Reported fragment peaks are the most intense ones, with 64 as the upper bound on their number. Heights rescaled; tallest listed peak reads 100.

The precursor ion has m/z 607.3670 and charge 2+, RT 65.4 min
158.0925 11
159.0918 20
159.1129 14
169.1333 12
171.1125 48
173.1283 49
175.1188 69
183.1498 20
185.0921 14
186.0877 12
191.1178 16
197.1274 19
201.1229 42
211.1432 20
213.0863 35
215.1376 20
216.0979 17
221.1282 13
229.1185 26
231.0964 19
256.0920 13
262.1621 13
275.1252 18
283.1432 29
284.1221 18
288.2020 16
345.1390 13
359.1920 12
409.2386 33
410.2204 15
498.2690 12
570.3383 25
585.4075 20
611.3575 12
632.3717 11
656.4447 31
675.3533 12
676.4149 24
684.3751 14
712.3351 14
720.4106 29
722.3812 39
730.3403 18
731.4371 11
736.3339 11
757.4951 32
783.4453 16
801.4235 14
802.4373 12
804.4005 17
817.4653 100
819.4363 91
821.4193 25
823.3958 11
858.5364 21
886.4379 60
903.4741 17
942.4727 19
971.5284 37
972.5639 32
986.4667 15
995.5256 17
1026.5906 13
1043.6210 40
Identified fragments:
y1 175.12
y2 288.20
y5 585.41
y6 656.44
y7 757.50
y8 858.54
y10 1043.62
b2 171.11
y1-NH3 158.09
y10-NH3 1026.59
Sequences that fit:
1. AVANTTAALILR: 99%
Modifications: none | Elemental formula: C53H96N16O16 | Calculated mass: 1212.7190 Da | Precursor mass error: +0.4 ppm | Matched intensity: 19% | Cleavages seen: 7 of 11 | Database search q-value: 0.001

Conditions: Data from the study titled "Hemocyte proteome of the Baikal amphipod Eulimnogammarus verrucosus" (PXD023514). Sample details: organism: Eulimnogammarus verrucosus; material: hemocytes. Protease used: trypsin. Mass spectrometer used: Q Exactive.